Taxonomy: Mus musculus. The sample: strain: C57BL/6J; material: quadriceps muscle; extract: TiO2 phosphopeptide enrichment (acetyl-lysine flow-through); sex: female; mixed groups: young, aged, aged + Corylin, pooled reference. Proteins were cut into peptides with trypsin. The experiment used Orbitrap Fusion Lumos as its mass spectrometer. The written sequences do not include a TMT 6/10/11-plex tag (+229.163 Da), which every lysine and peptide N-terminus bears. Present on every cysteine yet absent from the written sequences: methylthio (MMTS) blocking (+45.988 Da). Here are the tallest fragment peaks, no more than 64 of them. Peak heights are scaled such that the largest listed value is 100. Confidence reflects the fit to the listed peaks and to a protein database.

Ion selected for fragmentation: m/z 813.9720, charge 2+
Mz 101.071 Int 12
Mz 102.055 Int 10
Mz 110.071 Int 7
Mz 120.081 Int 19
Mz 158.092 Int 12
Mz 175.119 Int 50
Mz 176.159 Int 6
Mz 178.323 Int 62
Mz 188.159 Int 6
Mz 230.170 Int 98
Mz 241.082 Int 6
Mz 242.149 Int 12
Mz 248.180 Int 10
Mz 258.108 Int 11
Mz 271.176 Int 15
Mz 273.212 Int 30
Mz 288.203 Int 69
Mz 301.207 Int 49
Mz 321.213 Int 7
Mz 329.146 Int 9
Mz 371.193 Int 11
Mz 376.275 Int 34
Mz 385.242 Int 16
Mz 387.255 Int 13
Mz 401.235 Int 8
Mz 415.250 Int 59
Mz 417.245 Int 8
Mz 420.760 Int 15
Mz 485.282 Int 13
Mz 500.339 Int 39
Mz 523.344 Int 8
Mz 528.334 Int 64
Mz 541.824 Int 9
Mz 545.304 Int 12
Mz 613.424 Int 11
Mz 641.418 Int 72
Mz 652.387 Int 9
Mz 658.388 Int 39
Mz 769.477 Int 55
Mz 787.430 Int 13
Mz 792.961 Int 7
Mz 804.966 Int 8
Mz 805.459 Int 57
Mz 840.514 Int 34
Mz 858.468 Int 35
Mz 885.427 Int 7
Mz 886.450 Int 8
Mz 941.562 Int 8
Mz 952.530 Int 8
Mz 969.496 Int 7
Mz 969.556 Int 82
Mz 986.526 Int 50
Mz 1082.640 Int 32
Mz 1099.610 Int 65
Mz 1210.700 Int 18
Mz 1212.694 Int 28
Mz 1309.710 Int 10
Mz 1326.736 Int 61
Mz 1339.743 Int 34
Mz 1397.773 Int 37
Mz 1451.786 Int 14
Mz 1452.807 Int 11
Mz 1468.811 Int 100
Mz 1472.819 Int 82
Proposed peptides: {"SILDEAPLRDIR": "90%"}
Monoisotopic mass: 1625.9304 Da | Precursor error: -0.6 ppm
Peak identities: Imm-E at 102.06 | y1-NH3 at 158.09 | y1 at 175.12 | cleaved tag at 230.17 | y2-NH3 at 271.18 | y2 at 288.20 | y6++ at 385.24 | y7++ at 420.76 | y8++ at 485.28 | b4 at 658.39 | y6 at 769.48 | b5 at 787.43 | parent-H2O++ at 804.97 | parent-NH3++ at 805.46 | y7 at 840.51 | b6 at 858.47 | y8-NH3 at 952.53 | y8 at 969.56 | b10 at 1339.74 | b11 at 1452.81